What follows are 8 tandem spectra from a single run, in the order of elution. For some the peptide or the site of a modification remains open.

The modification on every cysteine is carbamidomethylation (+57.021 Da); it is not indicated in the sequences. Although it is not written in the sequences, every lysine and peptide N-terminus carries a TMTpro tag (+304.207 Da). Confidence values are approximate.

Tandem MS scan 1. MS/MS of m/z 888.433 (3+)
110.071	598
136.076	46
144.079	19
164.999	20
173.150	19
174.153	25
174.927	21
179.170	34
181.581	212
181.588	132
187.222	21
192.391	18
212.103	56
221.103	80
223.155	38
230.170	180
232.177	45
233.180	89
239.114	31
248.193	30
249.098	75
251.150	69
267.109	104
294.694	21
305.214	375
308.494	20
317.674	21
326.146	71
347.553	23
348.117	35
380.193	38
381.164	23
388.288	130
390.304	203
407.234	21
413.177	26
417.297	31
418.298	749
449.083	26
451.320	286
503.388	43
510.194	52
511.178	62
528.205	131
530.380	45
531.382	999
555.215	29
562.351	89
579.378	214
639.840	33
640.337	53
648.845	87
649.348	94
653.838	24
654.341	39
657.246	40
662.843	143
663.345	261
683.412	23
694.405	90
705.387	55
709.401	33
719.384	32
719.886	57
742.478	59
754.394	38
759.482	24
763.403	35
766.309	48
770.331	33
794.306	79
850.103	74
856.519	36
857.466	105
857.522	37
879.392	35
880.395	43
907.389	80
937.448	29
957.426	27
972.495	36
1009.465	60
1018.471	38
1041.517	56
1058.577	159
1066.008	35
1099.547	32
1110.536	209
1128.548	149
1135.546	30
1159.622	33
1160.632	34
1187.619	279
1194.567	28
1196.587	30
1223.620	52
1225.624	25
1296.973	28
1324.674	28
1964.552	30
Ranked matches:
1) IIPNNSDEHLSS[Phospho]DYDQK, medium
2) IIPNNSDEHLS[Phospho]SDYDQK, very low
Localization is not certain.
Assignments under the best match: {"y1+ +K": 451.320, "y2+ +Q": 579.378, "y3+ +D": 694.405, "y4+ +Y": 857.466, "y5+ +D": 972.495, "b1+ +I": 418.298, "b2+ +I": 531.382, "b4+ +PN": 742.478, "b5+ +N": 856.519, "b7+ +SD": 1058.577, "b8+ +E": 1187.619, "b9+ +H": 1324.674, "b9++": 662.843, "b10++ +L": 719.384, "y2-NH3+": 562.351, "y6-H3PO4+": 1041.517, "y7-H3PO4+": 1128.548, "b9-H2O++": 653.838, "b11-NH3++": 754.394, "a1+": 390.304, "a2+": 503.388, "a8+": 1159.622, "PN internal": 212.103, "HL-CO internal": 223.155, "EH-CO internal": 239.114, "EH-H2O internal": 249.098, "HL internal": 251.150, "EH internal": 267.109, "PNN internal": 326.146, "EHL internal": 380.193, "PNNS internal": 413.177, "PNNSD internal": 528.205, "PNNSDE internal": 657.246, "immonium H": 110.071, "immonium Y": 136.076, "cleaved tag": 305.214, "b5+ isotope": 857.522, "a8+ isotope": 1160.632}

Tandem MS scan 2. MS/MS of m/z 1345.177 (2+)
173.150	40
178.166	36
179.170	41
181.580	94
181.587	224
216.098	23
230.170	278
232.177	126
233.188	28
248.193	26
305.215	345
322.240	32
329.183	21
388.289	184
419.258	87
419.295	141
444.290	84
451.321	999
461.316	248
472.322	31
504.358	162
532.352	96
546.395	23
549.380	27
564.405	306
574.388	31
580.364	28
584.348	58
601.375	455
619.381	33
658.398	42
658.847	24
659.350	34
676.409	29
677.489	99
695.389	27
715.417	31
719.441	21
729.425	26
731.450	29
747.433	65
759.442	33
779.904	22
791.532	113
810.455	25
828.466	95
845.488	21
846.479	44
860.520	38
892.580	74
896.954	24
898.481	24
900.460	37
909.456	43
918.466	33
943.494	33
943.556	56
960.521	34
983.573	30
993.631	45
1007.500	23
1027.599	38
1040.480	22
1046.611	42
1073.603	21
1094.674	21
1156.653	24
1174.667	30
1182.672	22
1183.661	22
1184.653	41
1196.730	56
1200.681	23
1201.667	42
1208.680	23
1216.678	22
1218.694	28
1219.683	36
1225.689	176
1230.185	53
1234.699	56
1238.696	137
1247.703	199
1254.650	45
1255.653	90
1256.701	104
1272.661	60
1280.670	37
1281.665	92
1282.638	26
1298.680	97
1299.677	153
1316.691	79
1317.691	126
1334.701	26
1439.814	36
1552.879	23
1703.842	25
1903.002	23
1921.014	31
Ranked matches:
1) RASGT[Phospho]SNLQDT[Phospho]TTTNLIK, low
2) RASGTS[Phospho]NLQDT[Phospho]TTTNLIK, low
3) RAS[Phospho]GTSNLQDT[Phospho]TTTNLIK, very low
Localization is not certain.
Assignments under the best match: {"y1+ +K": 451.321, "y2+ +I": 564.405, "y3+ +L": 677.489, "y4+ +N": 791.532, "y5+ +T": 892.580, "y6+ +T": 993.631, "y7+ +T": 1094.674, "b1+ +R": 461.316, "b2+ +A": 532.352, "b3+ +S": 619.381, "b4+ +G": 676.409, "y2-H2O+": 546.395, "b3-H2O+": 601.375, "b4-H2O+": 658.398, "b5-H3PO4+": 759.442, "b6-H3PO4+": 846.479, "b7-H3PO4+": 960.521, "b7-H2O+": 1040.480, "b8-H3PO4+": 1073.603, "b9-H3PO4+": 1201.667, "b10-H3PO4+": 1316.691, "b10-H3PO4++": 658.847, "a2+": 504.358, "ASG internal": 216.098, "TNL internal": 329.183, "cleaved tag": 305.215, "b10-H3PO4++ isotope": 659.350, "b10-H3PO4+ isotope": 1317.691}

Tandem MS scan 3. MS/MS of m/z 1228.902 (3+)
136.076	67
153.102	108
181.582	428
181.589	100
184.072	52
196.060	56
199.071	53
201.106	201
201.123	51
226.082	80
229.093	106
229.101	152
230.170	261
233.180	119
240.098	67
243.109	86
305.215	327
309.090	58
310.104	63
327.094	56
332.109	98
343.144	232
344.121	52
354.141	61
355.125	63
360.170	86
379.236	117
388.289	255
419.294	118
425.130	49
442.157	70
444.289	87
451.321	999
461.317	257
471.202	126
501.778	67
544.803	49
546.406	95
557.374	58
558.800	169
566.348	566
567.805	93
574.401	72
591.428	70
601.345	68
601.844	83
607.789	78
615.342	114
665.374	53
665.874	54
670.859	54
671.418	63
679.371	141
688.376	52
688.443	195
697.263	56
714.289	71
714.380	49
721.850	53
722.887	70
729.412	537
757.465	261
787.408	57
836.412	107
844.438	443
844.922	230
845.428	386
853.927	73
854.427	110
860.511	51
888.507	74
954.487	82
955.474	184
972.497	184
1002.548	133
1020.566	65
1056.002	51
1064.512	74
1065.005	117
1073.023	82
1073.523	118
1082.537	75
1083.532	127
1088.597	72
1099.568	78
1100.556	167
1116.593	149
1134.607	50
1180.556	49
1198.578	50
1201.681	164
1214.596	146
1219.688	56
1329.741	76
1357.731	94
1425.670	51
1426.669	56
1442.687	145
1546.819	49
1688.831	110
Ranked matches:
1) RINS[Phospho]MNNLQSEDLNNDPMNQQDYDK, high
Assignments: {"y1+ +K": 451.321, "y2+ +D": 566.348, "y3+ +Y": 729.412, "y4+ +D": 844.438, "y5+ +Q": 972.497, "y6+ +Q": 1100.556, "y7+ +N": 1214.596, "y9+ +PM": 1442.687, "y9++": 721.850, "b1+ +R": 461.317, "b2+ +I": 574.401, "b3+ +N": 688.443, "b7++": 607.789, "y5-H2O+": 954.487, "y5-NH3+": 955.474, "y6-H2O+": 1082.537, "y6-NH3+": 1083.532, "y9-NH3+": 1425.670, "b2-NH3+": 557.374, "b3-NH3+": 671.418, "b4-H3PO4+": 757.465, "b4-H3PO4++": 379.236, "b5-H3PO4+": 888.507, "b6-H3PO4+": 1002.548, "b6-H3PO4++": 501.778, "b7-H3PO4+": 1116.593, "b7-H3PO4++": 558.800, "b8-H3PO4++": 615.342, "b9-H3PO4+": 1357.731, "b9-H3PO4++": 679.371, "b10-H3PO4++": 722.887, "b11-H3PO4++": 787.408, "b12-H3PO4+": 1688.831, "b12-H3PO4++": 844.922, "b16-H3PO4++": 1073.023, "a2+": 546.406, "PM-CO internal": 201.106, "NN internal": 229.093, "PM internal": 229.101, "NQ internal": 243.109, "SED internal": 332.109, "PMN internal": 343.144, "NND internal": 344.121, "PMNQ internal": 471.202, "PMNQQD internal": 714.289, "immonium Y": 136.076, "cleaved tag": 305.215, "b12-H3PO4++ isotope": 845.428, "b16-H3PO4++ isotope": 1073.523, "y9-NH3+ isotope": 1426.669}

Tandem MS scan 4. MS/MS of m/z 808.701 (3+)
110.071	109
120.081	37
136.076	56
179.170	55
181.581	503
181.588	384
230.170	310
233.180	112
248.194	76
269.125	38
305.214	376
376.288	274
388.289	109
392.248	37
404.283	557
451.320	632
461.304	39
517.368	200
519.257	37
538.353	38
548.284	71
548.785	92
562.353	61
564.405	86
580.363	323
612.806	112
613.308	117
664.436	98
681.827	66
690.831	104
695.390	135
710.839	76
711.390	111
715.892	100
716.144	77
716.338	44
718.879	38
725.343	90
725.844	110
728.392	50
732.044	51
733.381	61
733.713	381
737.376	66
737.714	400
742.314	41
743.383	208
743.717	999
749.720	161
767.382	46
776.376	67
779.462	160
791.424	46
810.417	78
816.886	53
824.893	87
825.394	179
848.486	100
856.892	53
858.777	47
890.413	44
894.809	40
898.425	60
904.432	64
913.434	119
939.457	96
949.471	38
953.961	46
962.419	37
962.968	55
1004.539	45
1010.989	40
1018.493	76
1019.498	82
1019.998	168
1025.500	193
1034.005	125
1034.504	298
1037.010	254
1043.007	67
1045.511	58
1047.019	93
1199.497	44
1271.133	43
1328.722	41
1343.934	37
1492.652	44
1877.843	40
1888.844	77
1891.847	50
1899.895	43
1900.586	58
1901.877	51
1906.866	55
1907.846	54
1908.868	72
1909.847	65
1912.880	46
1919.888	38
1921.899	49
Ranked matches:
1) VLFDS[Phospho]SS[Phospho]EREDDEK, low
2) VLFDS[Phospho]S[Phospho]SEREDDEK, low
Localization is not certain.
Assignments under the best match: {"y1+ +K": 451.320, "y2+ +E": 580.363, "y3+ +D": 695.390, "y4+ +D": 810.417, "y5+ +E": 939.457, "y6++ +R": 548.284, "y7++ +E": 612.806, "b1+ +V": 404.283, "b2+ +L": 517.368, "b3+ +F": 664.436, "b4+ +D": 779.462, "y2-H2O+": 562.353, "y9-H3PO4++": 690.831, "b5-H3PO4+": 848.486, "a1+": 376.288, "immonium F": 120.081, "cleaved tag": 305.214, "y6++ isotope": 548.785, "y7++ isotope": 613.308}

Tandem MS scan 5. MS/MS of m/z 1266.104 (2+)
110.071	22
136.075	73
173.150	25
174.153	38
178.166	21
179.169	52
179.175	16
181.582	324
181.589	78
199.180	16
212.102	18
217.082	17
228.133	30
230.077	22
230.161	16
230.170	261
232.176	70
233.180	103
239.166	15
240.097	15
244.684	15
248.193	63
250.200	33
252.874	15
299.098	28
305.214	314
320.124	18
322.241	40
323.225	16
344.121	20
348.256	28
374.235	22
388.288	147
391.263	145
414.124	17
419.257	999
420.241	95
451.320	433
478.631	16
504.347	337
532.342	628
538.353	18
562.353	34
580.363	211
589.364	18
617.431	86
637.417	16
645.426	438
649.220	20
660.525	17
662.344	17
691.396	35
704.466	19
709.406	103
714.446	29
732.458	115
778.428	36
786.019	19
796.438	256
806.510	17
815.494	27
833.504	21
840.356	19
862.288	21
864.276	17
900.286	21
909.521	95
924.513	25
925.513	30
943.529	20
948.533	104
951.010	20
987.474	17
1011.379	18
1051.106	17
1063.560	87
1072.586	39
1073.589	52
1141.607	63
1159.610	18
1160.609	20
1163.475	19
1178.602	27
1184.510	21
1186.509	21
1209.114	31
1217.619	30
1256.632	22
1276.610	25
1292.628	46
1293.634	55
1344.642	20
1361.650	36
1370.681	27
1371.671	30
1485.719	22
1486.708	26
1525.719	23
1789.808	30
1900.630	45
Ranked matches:
1) NIISTDDNDS[Phospho]YLSEEK, high
Assignments: {"y1+ +K": 451.320, "y2+ +E": 580.363, "y3+ +E": 709.406, "y4+ +S": 796.438, "y5+ +L": 909.521, "y6+ +Y": 1072.586, "b1+ +N": 419.257, "b2+ +I": 532.342, "b3+ +I": 645.426, "b4+ +S": 732.458, "b5+ +T": 833.504, "b6+ +D": 948.533, "b7+ +D": 1063.560, "b9+ +ND": 1292.628, "y2-H2O+": 562.353, "y3-H2O+": 691.396, "y4-H2O+": 778.428, "y7-H3PO4+": 1141.607, "y8-H3PO4+": 1256.632, "y9-H3PO4+": 1370.681, "b4-H2O+": 714.446, "b5-H2O+": 815.494, "b10-H3PO4+": 1361.650, "a1+": 391.263, "a2+": 504.347, "a3+": 617.431, "a4+": 704.466, "TD internal": 217.082, "DN internal": 230.077, "immonium Y": 136.075, "cleaved tag": 305.214, "y6+ isotope": 1073.589, "b9+ isotope": 1293.634}

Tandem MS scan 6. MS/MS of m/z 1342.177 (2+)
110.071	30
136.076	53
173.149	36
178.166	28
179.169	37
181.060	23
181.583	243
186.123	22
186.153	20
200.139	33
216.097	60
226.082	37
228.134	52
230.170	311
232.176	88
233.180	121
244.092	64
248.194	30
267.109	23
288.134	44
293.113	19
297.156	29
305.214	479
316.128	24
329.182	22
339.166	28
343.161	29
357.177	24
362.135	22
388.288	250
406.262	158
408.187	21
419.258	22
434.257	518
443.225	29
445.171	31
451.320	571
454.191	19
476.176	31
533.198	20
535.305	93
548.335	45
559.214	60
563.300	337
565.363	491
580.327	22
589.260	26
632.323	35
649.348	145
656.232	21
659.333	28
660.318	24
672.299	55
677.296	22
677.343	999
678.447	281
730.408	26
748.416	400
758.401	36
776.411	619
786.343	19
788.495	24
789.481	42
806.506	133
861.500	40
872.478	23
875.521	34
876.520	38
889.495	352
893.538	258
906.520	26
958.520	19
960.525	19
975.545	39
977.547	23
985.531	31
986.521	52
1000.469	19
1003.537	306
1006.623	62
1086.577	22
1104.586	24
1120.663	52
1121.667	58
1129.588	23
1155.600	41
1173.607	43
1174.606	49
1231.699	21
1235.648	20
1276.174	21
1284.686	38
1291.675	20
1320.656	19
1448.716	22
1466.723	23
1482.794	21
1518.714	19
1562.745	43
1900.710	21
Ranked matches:
1) EENVLNTS[Phospho]YENISQLNK, fairly high
2) EENVLNTSY[Phospho]ENISQLNK, very low
Localization is not certain.
Assignments under the best match: {"y1+ +K": 451.320, "y2+ +N": 565.363, "y3+ +L": 678.447, "y4+ +Q": 806.506, "y5+ +S": 893.538, "y6+ +I": 1006.623, "y7+ +N": 1120.663, "b1+ +E": 434.257, "b2+ +E": 563.300, "b3+ +N": 677.343, "b4+ +V": 776.411, "b5+ +L": 889.495, "b6+ +N": 1003.537, "b7+ +T": 1104.586, "y2-NH3+": 548.335, "y4-H2O+": 788.495, "y4-NH3+": 789.481, "y5-H2O+": 875.521, "y5-NH3+": 876.520, "y8-H2O+": 1231.699, "y10-NH3+": 1562.745, "b3-H2O+": 659.333, "b3-NH3+": 660.318, "b4-H2O+": 758.401, "b6-H2O+": 985.531, "b7-H2O+": 1086.577, "b8-H3PO4+": 1173.607, "a1+": 406.262, "a2+": 535.305, "a3+": 649.348, "a4+": 748.416, "a5+": 861.500, "a6+": 975.545, "LN-CO internal": 200.139, "NT internal": 216.097, "EN-H2O internal": 226.082, "LN internal": 228.134, "EN internal": 244.092, "YE internal": 293.113, "LNT internal": 329.182, "ENI-H2O internal": 339.166, "ENV internal": 343.161, "ENI internal": 357.177, "NISQ internal": 443.225, "immonium Y": 136.076, "cleaved tag": 305.214, "y7+ isotope": 1121.667, "b8-H3PO4+ isotope": 1174.606}

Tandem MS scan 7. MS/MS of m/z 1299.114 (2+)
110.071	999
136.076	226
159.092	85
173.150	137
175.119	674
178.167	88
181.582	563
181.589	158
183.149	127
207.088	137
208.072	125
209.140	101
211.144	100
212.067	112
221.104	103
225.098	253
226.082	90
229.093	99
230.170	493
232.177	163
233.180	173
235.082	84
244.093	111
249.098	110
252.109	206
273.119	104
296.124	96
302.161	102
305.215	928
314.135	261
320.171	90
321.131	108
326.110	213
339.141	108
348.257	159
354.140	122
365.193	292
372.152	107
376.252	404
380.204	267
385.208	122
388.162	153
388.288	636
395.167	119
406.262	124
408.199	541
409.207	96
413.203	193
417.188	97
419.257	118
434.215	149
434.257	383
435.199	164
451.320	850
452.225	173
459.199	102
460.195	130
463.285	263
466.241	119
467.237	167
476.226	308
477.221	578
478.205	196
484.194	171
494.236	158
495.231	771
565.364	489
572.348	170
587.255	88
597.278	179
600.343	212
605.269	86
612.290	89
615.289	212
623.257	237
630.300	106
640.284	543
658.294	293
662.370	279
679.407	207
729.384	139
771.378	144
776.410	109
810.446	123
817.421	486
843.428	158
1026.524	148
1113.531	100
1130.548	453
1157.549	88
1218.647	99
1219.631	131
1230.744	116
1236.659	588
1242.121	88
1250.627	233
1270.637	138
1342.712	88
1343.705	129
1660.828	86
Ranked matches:
1) ASHENTSGS[Phospho]LVPTDVLEWDR, low
2) ASHENTS[Phospho]GSLVPTDVLEWDR, very low
3) ASHENT[Phospho]SGSLVPTDVLEWDR, very low
Localization is not certain.
Assignments under the best match: {"y1+ +R": 175.119, "y3+ +WD": 476.226, "y4+ +E": 605.269, "y6+ +VL": 817.421, "y9+ +PTD": 1130.548, "y11+ +LV": 1342.712, "b1+ +A": 376.252, "b2+ +S": 463.285, "b3+ +H": 600.343, "b4+ +E": 729.384, "b5+ +N": 843.428, "y2-NH3+": 273.119, "y3-NH3+": 459.199, "y4-H2O+": 587.255, "y9-NH3+": 1113.531, "b9-H3PO4+": 1157.549, "b10-H3PO4+": 1270.637, "a1+": 348.257, "a3+": 572.348, "PTD-H2O internal": 296.124, "PTD internal": 314.135, "SHE internal": 354.140, "VPTD internal": 413.203, "immonium H": 110.071, "immonium W": 159.092, "cleaved tag": 305.215, "y11+ isotope": 1343.705}

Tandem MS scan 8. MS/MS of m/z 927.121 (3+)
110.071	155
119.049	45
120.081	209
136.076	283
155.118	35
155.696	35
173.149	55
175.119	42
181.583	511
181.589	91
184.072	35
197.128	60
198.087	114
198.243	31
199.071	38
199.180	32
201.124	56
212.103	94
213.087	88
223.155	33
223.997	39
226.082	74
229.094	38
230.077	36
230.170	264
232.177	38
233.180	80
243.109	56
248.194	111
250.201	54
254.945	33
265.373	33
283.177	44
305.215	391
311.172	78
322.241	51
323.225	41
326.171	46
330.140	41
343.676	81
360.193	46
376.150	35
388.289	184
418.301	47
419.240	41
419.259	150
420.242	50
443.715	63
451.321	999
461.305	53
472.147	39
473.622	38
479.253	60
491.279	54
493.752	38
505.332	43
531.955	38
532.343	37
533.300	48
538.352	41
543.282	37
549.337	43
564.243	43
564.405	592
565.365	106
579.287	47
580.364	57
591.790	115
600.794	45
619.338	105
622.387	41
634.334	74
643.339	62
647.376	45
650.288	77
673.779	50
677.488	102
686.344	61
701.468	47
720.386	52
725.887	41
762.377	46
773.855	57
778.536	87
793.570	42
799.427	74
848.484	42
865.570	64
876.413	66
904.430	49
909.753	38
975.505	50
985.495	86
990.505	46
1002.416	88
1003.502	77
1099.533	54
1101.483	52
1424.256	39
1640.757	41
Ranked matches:
1) GEQTS[Phospho]DVNT[Phospho]LYNQSTILK, fairly high
2) GEQTS[Phospho]DVNTLY[Phospho]NQSTILK, very low
Localization is not certain.
Assignments under the best match: {"y1+ +K": 451.321, "y2+ +L": 564.405, "y3+ +I": 677.488, "y4+ +T": 778.536, "y5+ +S": 865.570, "b2+ +GE": 491.279, "b3+ +Q": 619.338, "b4+ +T": 720.386, "b6+ +S[Phospho]D": 1002.416, "b7+ +V": 1101.483, "b6-H3PO4+": 904.430, "b7-H3PO4+": 1003.502, "NQS internal": 330.140, "immonium Y": 136.076, "cleaved tag": 305.215}

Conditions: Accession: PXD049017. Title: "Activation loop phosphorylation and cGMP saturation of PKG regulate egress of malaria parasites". Sample organism: Plasmodium falciparum 3D7. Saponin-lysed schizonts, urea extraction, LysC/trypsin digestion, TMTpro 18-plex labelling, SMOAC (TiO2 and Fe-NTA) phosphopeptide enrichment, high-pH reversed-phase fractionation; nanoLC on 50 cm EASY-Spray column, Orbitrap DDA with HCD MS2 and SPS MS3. Sample conditions: strain: 3D7; material: schizonts; treatment: compound 2 for 2 h then washout for 15 min; extract: phosphopeptides (SMOAC TiO2 and Fe-NTA), high pH reversed-phase fraction; tmt mix: PKG-GFP control, pkg T695A and pkg T695E lines (rapamycin treated), 3 biological x 2 technical replicates; fraction: 4. Digestion protease: trypsin. Mass spectrometer Orbitrap Eclipse, fragmentation HCD.